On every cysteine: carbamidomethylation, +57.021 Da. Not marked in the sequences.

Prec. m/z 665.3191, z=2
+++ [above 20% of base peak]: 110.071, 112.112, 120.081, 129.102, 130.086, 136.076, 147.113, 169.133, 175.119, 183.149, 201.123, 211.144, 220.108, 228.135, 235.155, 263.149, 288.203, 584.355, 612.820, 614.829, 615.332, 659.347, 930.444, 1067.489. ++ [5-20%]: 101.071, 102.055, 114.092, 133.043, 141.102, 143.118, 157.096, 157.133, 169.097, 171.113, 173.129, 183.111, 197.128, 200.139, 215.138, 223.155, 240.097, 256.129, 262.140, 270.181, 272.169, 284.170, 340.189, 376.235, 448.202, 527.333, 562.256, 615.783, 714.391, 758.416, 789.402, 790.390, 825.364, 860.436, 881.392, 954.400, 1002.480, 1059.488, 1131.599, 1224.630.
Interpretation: (+26)-VHIEFTEGEDK
Estimated confidence: 65%
Alternatives: another sequence or form - 35%
Identified fragments:
102.055,Imm-E
110.071,Imm-H
120.081,Imm-F
129.102,y1-H2O
130.086,y1-NH3
147.113,y1
235.155,a2
262.140,y2
263.149,b2
376.235,b3
448.202,y4
825.364,y7
954.400,y8
1067.489,y9

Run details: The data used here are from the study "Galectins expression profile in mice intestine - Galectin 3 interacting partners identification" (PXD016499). The biological material was derived from Mus musculus. Recorded for this sample: strain: C57BL/6; material: jejunum enterocytes. Digestion: trypsin. Fragmentation type: HCD.